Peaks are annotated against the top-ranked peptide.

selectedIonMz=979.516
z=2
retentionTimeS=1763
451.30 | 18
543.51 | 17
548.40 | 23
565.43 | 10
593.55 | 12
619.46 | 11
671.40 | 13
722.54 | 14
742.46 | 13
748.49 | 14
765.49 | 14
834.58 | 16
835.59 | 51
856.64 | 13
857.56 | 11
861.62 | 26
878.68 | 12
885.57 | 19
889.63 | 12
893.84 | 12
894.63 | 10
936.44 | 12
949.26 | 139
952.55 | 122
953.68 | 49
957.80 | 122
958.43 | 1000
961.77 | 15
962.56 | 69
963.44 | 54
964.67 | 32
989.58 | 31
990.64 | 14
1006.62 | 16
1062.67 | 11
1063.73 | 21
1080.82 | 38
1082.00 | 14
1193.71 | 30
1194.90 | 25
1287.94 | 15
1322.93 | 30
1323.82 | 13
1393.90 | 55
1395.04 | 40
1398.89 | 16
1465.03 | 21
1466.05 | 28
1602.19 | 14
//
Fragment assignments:
543.51	y5
952.55	y9
1080.82	y10
1193.71	y11
1322.93	y12
1393.90	y13
1465.03	y14
1063.73	y10-NH3
548.40	b5-NH3
861.62	b8-NH3
989.58	b9-NH3
953.68	y9 iso1
990.64	b9-NH3 iso1
1082.00	y10 iso1
1194.90	y11 iso1
1323.82	y12 iso1
1395.04	y13 iso1
Sequence: [Carbamyl]-KGQHAAEIQPLAQSHATK (prob. 0.75) / K[Carbamyl]GQHAAEIQPLAQSHATK (prob. 0.15)
From protein: Myoglobin (Mb, P04247); Residues: 80-97; Measured neutral mass: 1957.017 Da

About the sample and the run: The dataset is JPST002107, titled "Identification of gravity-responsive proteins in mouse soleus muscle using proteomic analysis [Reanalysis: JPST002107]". Sample organism: Mus musculus. The proteins had been digested by trypsin. Which instrument? LTQ Orbitrap Elite. Expect fragment mass errors of up to 0.5 m/z.